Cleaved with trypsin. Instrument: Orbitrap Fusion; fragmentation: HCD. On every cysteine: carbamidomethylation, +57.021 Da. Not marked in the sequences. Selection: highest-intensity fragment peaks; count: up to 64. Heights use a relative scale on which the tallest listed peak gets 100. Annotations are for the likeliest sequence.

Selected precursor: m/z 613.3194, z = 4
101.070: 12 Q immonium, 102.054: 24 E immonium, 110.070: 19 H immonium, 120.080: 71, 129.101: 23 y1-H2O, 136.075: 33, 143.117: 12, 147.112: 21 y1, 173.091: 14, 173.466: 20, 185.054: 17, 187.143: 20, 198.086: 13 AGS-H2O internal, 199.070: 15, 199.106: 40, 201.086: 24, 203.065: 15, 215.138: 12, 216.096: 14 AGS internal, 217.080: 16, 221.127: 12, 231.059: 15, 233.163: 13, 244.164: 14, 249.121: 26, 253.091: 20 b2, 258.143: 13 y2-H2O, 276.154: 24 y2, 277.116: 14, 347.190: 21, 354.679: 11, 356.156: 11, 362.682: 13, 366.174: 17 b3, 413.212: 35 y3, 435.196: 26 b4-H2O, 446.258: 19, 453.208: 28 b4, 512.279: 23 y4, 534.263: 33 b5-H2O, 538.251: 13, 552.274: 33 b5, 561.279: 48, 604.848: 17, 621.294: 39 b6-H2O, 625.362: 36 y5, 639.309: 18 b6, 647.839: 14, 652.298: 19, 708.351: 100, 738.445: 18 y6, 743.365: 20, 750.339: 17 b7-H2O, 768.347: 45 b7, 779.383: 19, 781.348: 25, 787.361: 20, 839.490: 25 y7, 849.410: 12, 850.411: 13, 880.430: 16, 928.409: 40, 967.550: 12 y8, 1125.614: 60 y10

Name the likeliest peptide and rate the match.
HDLSVSEAGSQTISAQTIIVHEK
Reliability: 0.99

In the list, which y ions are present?
y1, y2, y3, y4, y5, y6, y7, y8 and y10.

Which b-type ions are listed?
b2, b3, b4, b5, b6 and b7.